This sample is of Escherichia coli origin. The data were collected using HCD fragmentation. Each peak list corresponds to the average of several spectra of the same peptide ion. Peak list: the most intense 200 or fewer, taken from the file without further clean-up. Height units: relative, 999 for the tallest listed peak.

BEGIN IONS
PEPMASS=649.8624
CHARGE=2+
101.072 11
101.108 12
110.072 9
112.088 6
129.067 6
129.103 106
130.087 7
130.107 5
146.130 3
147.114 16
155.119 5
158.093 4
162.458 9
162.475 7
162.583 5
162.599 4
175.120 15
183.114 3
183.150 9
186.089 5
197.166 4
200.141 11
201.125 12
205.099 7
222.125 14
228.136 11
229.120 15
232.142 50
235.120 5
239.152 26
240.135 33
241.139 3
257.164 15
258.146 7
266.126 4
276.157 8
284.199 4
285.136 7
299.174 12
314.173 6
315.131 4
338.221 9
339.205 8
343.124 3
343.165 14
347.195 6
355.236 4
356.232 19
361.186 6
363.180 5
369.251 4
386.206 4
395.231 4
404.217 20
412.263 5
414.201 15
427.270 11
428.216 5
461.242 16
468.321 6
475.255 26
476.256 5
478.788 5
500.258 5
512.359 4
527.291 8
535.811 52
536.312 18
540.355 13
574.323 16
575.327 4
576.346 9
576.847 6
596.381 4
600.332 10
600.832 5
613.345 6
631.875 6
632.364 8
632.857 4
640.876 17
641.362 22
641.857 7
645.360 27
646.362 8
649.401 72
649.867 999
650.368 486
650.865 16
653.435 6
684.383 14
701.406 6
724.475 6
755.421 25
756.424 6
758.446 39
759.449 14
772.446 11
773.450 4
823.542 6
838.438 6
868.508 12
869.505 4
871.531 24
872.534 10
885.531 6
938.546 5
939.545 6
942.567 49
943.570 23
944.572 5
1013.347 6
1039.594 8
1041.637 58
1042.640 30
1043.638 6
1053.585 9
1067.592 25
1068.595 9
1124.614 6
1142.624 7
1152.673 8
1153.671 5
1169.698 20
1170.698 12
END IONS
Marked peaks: {"175.120": "y1 +R", "232.142": "y2 +G", "361.186": "y3 +E", "701.406": "y6 +ALR", "772.446": "y7 +A", "885.531": "y8 +L", "478.788": "y9²⁺ +A", "535.811": "y10²⁺ +N", "600.332": "y11²⁺ +E", "229.120": "b2 +VE", "343.165": "b3 +N", "414.201": "b4 +A", "527.291": "b5 +L", "938.546": "b9", "1067.592": "b10 +E", "1124.614": "b11 +G", "158.093": "y1-NH3", "500.258": "y4-NH3", "613.345": "y5-NH3", "684.383": "y6-NH3", "755.421": "y7-NH3", "868.508": "y8-NH3", "939.545": "y9-NH3", "1053.585": "y10-NH3", "201.125": "a2", "386.206": "a4", "1039.594": "a10", "649.867": "parent²⁺", "299.174": "int(NAL)", "315.131": "int(ENA)", "369.251": "int(LAAL)", "412.263": "int(AALR)", "428.216": "int(ENAL)", "112.088": "immonium R-NH3", "536.312": "y10²⁺ iso1", "600.832": "y11²⁺ iso1", "650.368": "parent²⁺ iso1", "650.865": "parent²⁺ iso2", "756.424": "y7-NH3 iso1", "773.450": "y7 iso1", "869.505": "y8-NH3 iso1", "1068.595": "b10 iso1"}
Proposed peptide: VENALAALREGR
Reliability: almost certain
Other possibilities: nothing close
Mods: none | Chemical formula: C54H95N19O18 | Calculated mass: 1297.7102 Da | Species: Escherichia coli | Residues the ladder does not order: A7-R9